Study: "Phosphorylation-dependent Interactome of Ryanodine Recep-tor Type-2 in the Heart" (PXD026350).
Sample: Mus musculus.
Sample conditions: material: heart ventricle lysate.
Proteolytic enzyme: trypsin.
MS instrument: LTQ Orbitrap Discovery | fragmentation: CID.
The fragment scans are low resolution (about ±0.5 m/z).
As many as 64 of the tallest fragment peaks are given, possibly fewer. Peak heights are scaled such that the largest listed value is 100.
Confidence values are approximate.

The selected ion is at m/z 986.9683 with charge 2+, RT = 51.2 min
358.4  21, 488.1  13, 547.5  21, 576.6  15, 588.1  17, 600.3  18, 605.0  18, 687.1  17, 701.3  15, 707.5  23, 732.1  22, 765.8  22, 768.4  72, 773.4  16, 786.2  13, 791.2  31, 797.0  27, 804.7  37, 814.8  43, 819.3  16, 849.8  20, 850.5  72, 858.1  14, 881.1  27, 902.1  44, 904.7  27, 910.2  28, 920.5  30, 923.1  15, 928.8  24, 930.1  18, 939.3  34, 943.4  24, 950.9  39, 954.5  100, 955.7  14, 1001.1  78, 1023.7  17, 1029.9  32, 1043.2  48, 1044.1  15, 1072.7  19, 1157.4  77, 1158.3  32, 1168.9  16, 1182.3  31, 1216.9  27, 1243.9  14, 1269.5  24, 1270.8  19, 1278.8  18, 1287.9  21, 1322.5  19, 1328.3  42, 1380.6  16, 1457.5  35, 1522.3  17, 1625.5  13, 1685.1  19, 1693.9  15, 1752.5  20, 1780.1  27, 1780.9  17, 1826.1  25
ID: (cam)-FASEIVDTVYEDGDSIR (0.65)
Precursor neutral mass: 1971.922 Da
Identified fragments:
358.4  21 = ?, 488.1  13 = ?, 547.5  21 = y5, 576.6  15 = ?, 588.1  17 = ?, 600.3  18 = ?, 605.0  18 = ?, 687.1  17 = ?, 701.3  15 = ?, 707.5  23 = ?, 732.1  22 = ?, 765.8  22 = ?, 768.4  72 = ?, 773.4  16 = ?, 786.2  13 = ?, 791.2  31 = y7, 797.0  27 = y14-H2O 2+, 804.7  37 = ?, 814.8  43 = ?, 819.3  16 = b7, 849.8  20 = ?, 850.5  72 = ?, 858.1  14 = ?, 881.1  27 = ?, 902.1  44 = ?, 904.7  27 = ?, 910.2  28 = ?, 920.5  30 = b8, 923.1  15 = ?, 928.8  24 = ?, 930.1  18 = ?, 939.3  34 = ?, 943.4  24 = ?, 950.9  39 = ?, 954.5  100 = y8, 955.7  14 = y8 iso1, 1001.1  78 = ?, 1023.7  17 = ?, 1029.9  32 = ?, 1043.2  48 = ?, 1044.1  15 = ?, 1072.7  19 = ?, 1157.4  77 = ?, 1158.3  32 = ?, 1168.9  16 = ?, 1182.3  31 = b10, 1216.9  27 = ?, 1243.9  14 = ?, 1269.5  24 = y11, 1270.8  19 = ?, 1278.8  18 = ?, 1287.9  21 = ?, 1322.5  19 = ?, 1328.3  42 = ?, 1380.6  16 = ?, 1457.5  35 = ?, 1522.3  17 = ?, 1625.5  13 = ?, 1685.1  19 = ?, 1693.9  15 = ?, 1752.5  20 = ?, 1780.1  27 = ?, 1780.9  17 = b16-H2O, 1826.1  25 = ?